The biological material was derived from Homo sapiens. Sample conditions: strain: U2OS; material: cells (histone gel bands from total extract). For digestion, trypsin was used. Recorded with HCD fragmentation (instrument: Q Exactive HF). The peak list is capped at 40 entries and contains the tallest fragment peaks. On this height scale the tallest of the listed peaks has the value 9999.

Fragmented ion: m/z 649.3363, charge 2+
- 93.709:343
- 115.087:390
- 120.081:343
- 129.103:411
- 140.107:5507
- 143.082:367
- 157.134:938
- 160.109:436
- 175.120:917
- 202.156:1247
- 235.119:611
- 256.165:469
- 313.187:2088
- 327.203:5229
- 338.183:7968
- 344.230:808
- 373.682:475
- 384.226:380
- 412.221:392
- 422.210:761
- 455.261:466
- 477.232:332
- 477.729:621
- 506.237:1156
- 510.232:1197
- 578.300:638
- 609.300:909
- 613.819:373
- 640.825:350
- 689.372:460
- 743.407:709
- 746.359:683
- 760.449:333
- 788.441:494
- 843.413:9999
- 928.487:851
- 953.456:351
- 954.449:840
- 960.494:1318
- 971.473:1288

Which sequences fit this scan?
AAK(prop)QPHVGDYR
Match confidence: strong

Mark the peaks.
843.413	y7
338.183	y2
327.203	b3
313.187	internal K(prop)Q
960.494	b9
971.473	y8
510.232	y4
506.237	internal PHVGD
175.120	y1
609.300	y5
954.449	y8-NH3
422.210	y7++
746.359	y6
578.300	y9++
477.729	y8-NH3++
235.119	internal PH
788.441	b7
373.682	y6++
256.165	internal AK(prop)
455.261	b4
689.372	b6
115.087	a2
384.226	internal AK(prop)Q
613.819	y10++
143.082	b2
953.456	y8-H2O
640.825	prec-NH3++
760.449	a7
477.232	y8-H2O++

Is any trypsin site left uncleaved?
No missed cleavages.